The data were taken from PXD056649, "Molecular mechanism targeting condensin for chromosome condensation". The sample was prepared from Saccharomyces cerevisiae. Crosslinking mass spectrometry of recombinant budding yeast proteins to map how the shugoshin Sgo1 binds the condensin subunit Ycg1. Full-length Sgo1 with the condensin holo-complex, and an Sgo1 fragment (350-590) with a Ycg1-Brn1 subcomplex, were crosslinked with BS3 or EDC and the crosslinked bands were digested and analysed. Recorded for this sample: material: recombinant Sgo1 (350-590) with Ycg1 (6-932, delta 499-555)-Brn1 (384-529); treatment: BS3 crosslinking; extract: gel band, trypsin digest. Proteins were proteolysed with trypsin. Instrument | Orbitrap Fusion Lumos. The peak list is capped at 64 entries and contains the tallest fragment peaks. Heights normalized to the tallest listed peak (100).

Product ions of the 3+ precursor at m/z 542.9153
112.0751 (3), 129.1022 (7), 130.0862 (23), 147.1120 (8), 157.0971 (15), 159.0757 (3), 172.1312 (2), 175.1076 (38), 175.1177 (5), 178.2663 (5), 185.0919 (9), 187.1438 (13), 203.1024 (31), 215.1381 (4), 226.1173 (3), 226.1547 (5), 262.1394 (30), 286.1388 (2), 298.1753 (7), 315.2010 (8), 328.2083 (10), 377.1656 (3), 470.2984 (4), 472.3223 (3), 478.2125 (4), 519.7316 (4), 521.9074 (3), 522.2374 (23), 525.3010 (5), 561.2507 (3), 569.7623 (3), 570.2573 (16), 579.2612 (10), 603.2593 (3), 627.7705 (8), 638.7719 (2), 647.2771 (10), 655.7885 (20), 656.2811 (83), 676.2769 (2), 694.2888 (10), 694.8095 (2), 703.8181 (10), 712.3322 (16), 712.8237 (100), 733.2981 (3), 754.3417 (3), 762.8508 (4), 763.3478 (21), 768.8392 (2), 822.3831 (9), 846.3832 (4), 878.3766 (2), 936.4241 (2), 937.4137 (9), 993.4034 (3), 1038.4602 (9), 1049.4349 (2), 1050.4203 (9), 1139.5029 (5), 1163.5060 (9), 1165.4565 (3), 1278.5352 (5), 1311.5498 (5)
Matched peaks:
147.1120  y1
262.1394  y2
377.1656  y3
478.2125  y4
579.2612  y5
694.2888  y6
822.3831  y7
937.4137  y8
1038.4602  y9
519.7316  y9^2
1139.5029  y10
570.2573  y10^2
627.7705  y11^2
1311.5498  y12
656.2811  y12^2
712.8237  y13^2
763.3478  y14^2
203.1024  b2
129.1022  y1-H2O
130.0862  y1-NH3
561.2507  y5-H2O
676.2769  y6-H2O
647.2771  y12-H2O^2
703.8181  y13-H2O^2
754.3417  y14-H2O^2
185.0919  b2-H2O
298.1753  b3-H2O
175.1076  a2
187.1438  internal-TI-CO
215.1381  internal-TI
286.1388  internal-IGD
Candidate peptides:
  TTIGDTTDKN[Deamidated]TTDDK: high
Formula: C64H107N17O32
Monoisotopic mass: 1625.7268 Da
Mass error: -1.7 ppm
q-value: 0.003
Source protein: Condensin complex subunit 2 (BRN1, P38170)
Protein's organism: Saccharomyces cerevisiae
Measured neutral mass: 1625.724 Da
Order not shown by the fragments: none